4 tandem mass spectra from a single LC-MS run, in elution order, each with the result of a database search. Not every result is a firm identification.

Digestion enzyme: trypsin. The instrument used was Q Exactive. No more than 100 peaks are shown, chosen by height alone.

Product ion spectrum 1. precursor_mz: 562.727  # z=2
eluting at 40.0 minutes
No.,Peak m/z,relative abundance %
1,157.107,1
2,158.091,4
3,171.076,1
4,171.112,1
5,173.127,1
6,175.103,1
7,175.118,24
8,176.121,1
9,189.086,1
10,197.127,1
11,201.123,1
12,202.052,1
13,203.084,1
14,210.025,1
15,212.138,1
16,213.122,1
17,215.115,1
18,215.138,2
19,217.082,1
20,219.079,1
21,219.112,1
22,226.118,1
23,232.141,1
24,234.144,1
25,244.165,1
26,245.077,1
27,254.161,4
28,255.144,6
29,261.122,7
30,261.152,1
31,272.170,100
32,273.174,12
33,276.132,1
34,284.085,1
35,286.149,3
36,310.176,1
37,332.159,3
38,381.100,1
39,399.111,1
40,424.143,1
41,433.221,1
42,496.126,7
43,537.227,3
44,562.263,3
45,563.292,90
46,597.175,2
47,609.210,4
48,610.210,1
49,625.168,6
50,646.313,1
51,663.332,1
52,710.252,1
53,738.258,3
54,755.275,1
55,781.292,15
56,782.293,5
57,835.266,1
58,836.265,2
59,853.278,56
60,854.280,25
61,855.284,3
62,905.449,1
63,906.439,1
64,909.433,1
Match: no confident match
Observed mass: 1123.439 Da

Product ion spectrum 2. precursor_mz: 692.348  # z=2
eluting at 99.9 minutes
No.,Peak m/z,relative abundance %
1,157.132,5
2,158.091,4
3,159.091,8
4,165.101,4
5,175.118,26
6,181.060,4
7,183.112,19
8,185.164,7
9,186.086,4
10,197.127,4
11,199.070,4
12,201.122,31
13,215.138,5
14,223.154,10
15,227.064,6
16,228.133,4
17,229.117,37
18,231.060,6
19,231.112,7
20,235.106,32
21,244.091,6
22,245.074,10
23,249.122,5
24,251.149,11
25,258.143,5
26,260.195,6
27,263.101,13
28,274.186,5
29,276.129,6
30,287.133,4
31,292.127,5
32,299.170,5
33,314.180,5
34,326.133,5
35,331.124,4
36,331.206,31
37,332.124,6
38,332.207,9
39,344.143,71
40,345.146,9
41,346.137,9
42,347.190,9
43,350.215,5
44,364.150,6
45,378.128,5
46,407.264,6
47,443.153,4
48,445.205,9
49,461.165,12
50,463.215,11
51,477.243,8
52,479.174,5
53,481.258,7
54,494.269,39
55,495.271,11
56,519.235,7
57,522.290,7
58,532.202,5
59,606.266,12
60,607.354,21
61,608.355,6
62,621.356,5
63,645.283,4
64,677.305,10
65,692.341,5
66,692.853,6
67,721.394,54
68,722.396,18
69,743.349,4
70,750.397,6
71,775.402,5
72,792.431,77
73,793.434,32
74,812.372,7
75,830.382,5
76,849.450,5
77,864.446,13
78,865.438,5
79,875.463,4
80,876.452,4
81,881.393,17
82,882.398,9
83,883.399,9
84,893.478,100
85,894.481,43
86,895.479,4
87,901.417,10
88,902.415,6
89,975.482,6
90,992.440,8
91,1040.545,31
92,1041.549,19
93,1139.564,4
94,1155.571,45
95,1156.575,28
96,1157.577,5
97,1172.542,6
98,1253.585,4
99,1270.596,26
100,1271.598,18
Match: not identified
Observed mass: 1382.681 Da

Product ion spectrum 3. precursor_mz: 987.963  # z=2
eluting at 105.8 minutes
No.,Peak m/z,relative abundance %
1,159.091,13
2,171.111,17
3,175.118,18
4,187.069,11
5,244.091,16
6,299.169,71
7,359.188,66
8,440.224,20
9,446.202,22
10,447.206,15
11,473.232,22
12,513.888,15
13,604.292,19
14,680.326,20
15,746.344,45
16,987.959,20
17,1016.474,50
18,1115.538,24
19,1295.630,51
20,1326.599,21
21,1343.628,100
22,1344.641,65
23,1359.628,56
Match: unassigned
Observed mass: 1973.911 Da

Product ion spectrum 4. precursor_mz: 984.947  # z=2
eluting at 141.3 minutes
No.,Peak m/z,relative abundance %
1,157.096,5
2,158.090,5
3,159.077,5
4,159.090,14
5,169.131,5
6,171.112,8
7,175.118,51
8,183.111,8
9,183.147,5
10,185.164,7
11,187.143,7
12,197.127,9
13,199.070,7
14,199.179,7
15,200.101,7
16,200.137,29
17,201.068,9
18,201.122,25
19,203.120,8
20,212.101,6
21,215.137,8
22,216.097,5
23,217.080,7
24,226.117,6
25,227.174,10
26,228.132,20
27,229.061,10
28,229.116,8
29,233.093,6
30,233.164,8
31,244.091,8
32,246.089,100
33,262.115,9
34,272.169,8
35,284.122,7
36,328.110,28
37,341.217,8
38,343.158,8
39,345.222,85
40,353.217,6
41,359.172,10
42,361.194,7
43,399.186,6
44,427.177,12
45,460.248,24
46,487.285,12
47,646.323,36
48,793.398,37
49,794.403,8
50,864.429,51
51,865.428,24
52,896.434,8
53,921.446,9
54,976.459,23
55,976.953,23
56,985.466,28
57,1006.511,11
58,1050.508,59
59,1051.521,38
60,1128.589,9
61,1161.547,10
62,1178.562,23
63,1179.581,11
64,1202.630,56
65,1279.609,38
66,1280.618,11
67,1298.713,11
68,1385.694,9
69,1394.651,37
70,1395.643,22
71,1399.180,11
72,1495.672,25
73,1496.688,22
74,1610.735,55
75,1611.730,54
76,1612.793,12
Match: MNIDTDTQWAFWD(me)GVR, 0.70 or anything else, 0.30
Observed mass: 1967.879 Da
Explained peaks:
157.10,GV internal
158.09,y1-NH3
159.09,imm W
175.12,y1
199.07,DT-H2O internal
200.14,NI-CO internal
201.12,ID-CO internal
217.08,DT internal
228.13,NI internal
229.06,b2-NH3
229.12,ID internal
246.09,b2
343.16,NID internal
359.17,b3
460.25,y4
646.32,y5
793.40,y6
794.40,y6 isotope
864.43,y7
865.43,y7 isotope
1050.51,y8
1161.55,y9-NH3
1178.56,y9
1279.61,y10
1280.62,y10 isotope
1394.65,y11
1395.64,y11 isotope
1495.67,y12
1496.69,y12 isotope